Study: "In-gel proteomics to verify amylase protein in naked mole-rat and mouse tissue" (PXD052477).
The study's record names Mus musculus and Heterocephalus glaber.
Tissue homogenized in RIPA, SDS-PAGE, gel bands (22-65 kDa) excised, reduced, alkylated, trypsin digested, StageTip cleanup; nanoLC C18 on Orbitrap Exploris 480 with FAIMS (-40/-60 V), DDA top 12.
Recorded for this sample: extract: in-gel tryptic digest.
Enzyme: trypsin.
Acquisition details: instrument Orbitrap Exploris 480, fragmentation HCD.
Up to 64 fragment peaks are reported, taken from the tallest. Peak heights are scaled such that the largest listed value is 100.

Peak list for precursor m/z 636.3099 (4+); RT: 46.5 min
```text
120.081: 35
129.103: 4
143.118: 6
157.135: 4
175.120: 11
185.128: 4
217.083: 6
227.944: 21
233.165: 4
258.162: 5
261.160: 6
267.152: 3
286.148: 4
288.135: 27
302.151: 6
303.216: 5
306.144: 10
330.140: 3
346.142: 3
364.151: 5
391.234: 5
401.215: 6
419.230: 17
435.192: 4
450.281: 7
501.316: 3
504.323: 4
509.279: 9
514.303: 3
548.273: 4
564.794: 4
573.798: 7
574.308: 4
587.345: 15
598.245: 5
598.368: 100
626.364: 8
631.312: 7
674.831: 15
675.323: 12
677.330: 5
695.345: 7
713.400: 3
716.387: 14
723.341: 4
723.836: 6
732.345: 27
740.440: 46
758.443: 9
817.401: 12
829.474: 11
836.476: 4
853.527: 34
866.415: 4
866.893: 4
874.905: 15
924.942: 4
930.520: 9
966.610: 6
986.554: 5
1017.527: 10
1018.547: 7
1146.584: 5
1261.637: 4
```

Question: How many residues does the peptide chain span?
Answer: Number of residues: 22.

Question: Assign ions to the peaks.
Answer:
mz,ion
175.120,y1
303.216,y2
450.281,y3
587.345,y4
716.387,y5
829.474,y6
930.520,y7
509.279,y8 2+
1146.584,y9
573.798,y9 2+
1261.637,y10
631.312,y10 2+
674.831,y11 2+
732.345,y12 2+
817.401,y14 2+
874.905,y15 2+
185.128,b2
548.273,b5
695.345,b6
564.794,y9-H2O 2+
723.341,y12-H2O 2+
723.836,y12-NH3 2+
677.330,b6-H2O
157.135,a2
346.142,internal SEF-H2O
364.151,internal SEF
435.192,internal ASEF
120.081,immonium F

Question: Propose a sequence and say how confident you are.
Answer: LASEFFVDGLDSDESTLEHFKR (99%)